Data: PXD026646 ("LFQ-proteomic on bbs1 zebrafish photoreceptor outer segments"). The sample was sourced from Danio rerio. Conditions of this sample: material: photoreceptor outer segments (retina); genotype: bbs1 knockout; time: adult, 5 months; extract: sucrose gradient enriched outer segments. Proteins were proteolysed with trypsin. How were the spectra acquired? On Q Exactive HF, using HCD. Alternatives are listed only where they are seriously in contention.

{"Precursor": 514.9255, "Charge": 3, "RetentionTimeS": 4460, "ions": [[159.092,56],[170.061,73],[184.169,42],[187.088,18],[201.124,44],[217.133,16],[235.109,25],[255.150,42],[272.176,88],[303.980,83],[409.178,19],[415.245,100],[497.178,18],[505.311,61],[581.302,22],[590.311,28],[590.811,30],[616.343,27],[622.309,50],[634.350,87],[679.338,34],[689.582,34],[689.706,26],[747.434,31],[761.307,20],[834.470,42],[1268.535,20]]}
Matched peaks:
159.092  immonium W
272.176  a2
505.311  y4
616.343  y5-H2O
622.309  y10^2+
634.350  y5
747.434  y6
834.470  y7
Possible peptides:
1. WIDFM[Oxidation]SLETTRK, probability 90%
Mods: oxidation on M5; Chemical formula: C69H107N17O21S; Monoisotopic mass: 1541.7548 Da; Precursor mass error: -0.1 ppm; Bond coverage: 5 of 11; Protein match: Rod cGMP-specific 3',5'-cyclic phosphodiesterase subunit beta isoform X1 (pde6b, A0AC58IAR7); Observed mass: 1541.755 Da; Order not fixed by the main ion series: W1-I2, D3-M5, T9-K12